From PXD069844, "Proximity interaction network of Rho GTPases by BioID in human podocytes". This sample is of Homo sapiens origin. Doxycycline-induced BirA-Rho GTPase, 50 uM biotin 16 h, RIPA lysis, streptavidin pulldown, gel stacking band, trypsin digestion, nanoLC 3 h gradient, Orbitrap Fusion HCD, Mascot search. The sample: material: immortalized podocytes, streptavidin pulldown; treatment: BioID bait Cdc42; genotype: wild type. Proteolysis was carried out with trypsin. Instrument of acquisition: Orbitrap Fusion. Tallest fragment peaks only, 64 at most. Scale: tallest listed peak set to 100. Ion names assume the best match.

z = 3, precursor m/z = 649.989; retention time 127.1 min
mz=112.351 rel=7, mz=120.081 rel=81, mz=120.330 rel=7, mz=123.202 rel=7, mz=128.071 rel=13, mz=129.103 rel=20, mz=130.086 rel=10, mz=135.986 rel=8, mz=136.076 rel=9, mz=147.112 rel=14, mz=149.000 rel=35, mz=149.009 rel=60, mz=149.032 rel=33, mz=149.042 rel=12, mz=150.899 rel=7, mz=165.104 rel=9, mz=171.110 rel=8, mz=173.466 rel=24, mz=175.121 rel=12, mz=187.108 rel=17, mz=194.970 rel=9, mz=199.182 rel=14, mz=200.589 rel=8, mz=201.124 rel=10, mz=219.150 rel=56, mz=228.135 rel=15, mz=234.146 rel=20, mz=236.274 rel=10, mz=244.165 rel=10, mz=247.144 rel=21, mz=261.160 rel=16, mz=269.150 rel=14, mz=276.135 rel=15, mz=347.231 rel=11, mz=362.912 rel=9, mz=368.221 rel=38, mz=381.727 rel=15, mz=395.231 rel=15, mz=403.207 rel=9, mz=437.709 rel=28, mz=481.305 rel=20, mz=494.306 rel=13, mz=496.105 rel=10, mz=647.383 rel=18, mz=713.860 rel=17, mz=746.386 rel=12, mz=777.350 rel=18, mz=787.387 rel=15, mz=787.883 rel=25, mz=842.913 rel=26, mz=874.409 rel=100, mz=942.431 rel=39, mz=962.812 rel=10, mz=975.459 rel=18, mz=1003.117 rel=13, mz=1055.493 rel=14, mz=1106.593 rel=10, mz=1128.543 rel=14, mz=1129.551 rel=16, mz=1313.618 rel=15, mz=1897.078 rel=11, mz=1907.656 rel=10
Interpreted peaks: 147.112: y1+ | 234.146: y2+ | 347.231: y3+ | 494.306: y4+ | 942.431: y8+ | 1128.543: y9+ | 1313.618: y11+ | 713.860: y12++ | 787.387: y13++ | 247.144: b2+ | 129.103: y1-H2O+ | 130.086: y1-NH3+ | 842.913: y14-NH3++ | 219.150: a2+ | 120.081: F immonium | 787.883: y13++ isotope | 1129.551: y9+ isotope
Ranking: {"VFQFLNAK(+58.01)C(+58.01)ESAFLSK": "favoured, 75%"}